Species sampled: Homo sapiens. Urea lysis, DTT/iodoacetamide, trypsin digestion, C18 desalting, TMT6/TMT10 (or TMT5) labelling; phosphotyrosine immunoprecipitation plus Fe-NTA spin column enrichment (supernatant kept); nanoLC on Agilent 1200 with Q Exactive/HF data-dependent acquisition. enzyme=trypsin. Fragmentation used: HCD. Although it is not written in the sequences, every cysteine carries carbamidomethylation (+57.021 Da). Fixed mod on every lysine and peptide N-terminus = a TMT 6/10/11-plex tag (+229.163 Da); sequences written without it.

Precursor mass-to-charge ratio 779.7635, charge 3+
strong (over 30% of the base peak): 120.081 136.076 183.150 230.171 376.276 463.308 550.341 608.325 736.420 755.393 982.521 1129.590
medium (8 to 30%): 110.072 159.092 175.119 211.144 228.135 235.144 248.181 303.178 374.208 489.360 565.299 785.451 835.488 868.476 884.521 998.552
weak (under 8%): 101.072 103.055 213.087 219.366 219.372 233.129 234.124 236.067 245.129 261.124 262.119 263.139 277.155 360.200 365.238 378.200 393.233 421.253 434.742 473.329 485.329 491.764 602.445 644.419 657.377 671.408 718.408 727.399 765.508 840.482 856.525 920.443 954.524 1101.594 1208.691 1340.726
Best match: YSQFINFPIYVWSSK (0.99)
Formula: C109[13C]8H167N21[15N]2O27; Calculated mass: 2336.2611 Da; Mass error: +3.2 ppm; Share of listed intensity explained: 78%; Bonds covered: 12 of 14; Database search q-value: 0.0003; Species: Homo sapiens; Measured neutral mass: 2336.269 Da; Order not shown by the fragments: S2-Q3, P8-I9
Peak identities:
| m/z | ion |
|---|---|
| 120.081 | F immonium |
| 736.420 | y4 |
| 550.341 | y3 |
| 755.393 | b4 |
| 982.521 | b6 |
| 230.171 | cleaved tag |
| 376.276 | y1 |
| 1129.590 | b7 |
| 608.325 | b3 |
| 183.150 | int. PI-28 |
| 136.076 | Y immonium |
| 463.308 | y2 |
| 211.144 | int. PI |
| 159.092 | W immonium |
| 868.476 | b5 |
| 998.552 | y6 |
| 374.208 | int. PIY |
| 835.488 | y5 |
| 228.135 | int. IN |
| 235.144 | int. YV-28 |
| 727.399 | a4 |
| 1101.594 | a7 |
| 393.233 | b1 |
| 234.124 | int. NF-28 |
| 1208.691 | y8 |
| 954.524 | a6 |
| 245.129 | int. FP |
| 101.072 | Q immonium |
| 262.119 | int. NF |
| 277.155 | int. IY |
| 365.238 | a1 |
| 263.139 | int. YV |
| 360.200 | y4-17(2+) |
| 718.408 | y4-18 |
| 840.482 | a5 |